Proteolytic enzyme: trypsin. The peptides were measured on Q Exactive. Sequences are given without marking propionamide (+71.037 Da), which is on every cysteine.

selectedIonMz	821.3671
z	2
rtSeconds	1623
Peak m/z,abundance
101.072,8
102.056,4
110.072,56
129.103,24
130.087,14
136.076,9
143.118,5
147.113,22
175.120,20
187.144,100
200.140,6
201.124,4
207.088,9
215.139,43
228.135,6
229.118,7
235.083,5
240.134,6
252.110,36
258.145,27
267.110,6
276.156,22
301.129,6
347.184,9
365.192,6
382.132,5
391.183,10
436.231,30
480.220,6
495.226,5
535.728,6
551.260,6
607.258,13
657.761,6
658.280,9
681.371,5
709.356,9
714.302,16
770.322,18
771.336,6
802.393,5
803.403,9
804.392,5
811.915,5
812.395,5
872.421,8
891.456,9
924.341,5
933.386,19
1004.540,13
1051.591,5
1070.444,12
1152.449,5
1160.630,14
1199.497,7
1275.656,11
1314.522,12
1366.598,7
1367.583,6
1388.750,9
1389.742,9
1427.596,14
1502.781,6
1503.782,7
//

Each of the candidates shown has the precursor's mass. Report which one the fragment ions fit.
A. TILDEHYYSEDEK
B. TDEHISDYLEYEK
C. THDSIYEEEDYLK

Option A: TILDEHYYSEDEK. For the b and y ions, the match counts are 16 for A, 4 for B and 1 for C.

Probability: 99%
Assigned peaks: [(102.06, "E immonium"), (110.07, "H immonium"), (129.10, "y1-H2O"), (130.09, "y1-NH3"), (136.08, "Y immonium"), (147.11, "y1"), (187.14, "a2"), (201.12, "int. LD-CO"), (215.14, "b2"), (229.12, "int. LD"), (258.15, "y2-H2O"), (267.11, "int. EH"), (276.16, "y2"), (301.13, "int. HY"), (391.18, "y3"), (535.73, "y8(2+)"), (607.26, "y5"), (657.76, "y10(2+)"), (709.36, "b6"), (714.30, "y11(2+)"), (770.32, "y6"), (872.42, "b7"), (933.39, "y7"), (1070.44, "y8"), (1199.50, "y9"), (1314.52, "y10"), (1427.60, "y11")]
Looks chimeric with: HNIDGVIATNTTLDR/2 at m/z 820.43, with y1 175.12, b2 252.11, b3 365.19, b4 480.22, y8 891.46, y9 1004.54, y11 1160.63, y12 1275.66, y13 1388.75, y14 1502.78